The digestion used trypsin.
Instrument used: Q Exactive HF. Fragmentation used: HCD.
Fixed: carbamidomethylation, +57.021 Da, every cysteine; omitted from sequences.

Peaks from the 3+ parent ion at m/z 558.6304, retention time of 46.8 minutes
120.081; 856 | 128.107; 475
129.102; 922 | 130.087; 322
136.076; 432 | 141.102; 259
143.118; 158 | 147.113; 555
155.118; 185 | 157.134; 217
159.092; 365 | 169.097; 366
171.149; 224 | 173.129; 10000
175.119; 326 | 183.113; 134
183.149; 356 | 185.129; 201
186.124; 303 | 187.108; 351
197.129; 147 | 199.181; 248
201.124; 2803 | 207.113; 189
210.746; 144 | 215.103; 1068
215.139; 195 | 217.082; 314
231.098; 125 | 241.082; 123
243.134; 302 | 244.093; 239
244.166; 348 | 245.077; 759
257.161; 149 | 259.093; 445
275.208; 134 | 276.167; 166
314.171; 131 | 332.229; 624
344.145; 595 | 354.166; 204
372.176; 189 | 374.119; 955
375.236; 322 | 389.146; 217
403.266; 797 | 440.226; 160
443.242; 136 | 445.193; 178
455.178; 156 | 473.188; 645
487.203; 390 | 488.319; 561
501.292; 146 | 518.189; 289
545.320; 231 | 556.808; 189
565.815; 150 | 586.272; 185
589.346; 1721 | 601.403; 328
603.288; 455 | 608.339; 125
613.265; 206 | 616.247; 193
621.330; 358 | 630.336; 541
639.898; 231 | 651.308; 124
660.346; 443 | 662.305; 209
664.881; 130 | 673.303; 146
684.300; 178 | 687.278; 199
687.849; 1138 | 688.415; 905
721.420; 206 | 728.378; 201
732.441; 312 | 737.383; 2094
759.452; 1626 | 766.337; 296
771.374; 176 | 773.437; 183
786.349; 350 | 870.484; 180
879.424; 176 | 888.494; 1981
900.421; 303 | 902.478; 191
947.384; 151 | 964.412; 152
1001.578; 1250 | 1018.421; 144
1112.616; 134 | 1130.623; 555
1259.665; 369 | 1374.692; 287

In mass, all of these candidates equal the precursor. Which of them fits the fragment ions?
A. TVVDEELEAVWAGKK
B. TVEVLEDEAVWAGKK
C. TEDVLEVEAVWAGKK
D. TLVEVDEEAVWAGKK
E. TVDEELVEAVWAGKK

Candidate A. Matched b and y ions: 19 for A, 10 for B, 11 for C, 10 for D and 11 for E.

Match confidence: very strong
Peak annotations: 173.129 [a2+] | 201.124 [b2+] | 737.383 [y13++] | 888.494 [y8+] | 589.346 [y5+] | 759.452 [y7+] | 1001.578 [y9+] | 687.849 [y12++] | 215.103 [int. VD] | 374.119 [int. DEE] | 129.102 [y1-H2O+] | 688.415 [y6+] | 403.266 [y4+] | 245.077 [int. DE] | 473.188 [int. VDEE] | 332.229 [y3+] | 344.145 [int. VDE] | 147.113 [y1+] | 1130.623 [y10+] | 630.336 [y11++] | 259.093 [int. EE] | 487.203 [int. DEEL] | 1259.665 [y11+] | 159.092 [imm W] | 621.330 [y11-H2O++] | 187.108 [int. VD-CO] | 130.087 [y1-NH3+] | 217.082 [int. DE-CO] | 186.124 [int. GK] | 243.134 [int. EL] | 1374.692 [y12+] | 354.166 [int. EEL-H2O] | 728.378 [y13-H2O++] | 215.139 [int. EL-CO] | 556.808 [y10-H2O++] | 372.176 [int. EEL] | 870.484 [y8-H2O+] | 565.815 [y10++] | 257.161 [int. AGK] | 673.303 [b6+] | 501.292 [y9++] | 443.242 [int. WAGK] | 183.113 [b2-H2O+] | 275.208 [y2+] | 1112.616 [y10-H2O+] | 314.171 [int. VVD] | 231.098 [int. EE-CO] | 241.082 [int. EE-H2O]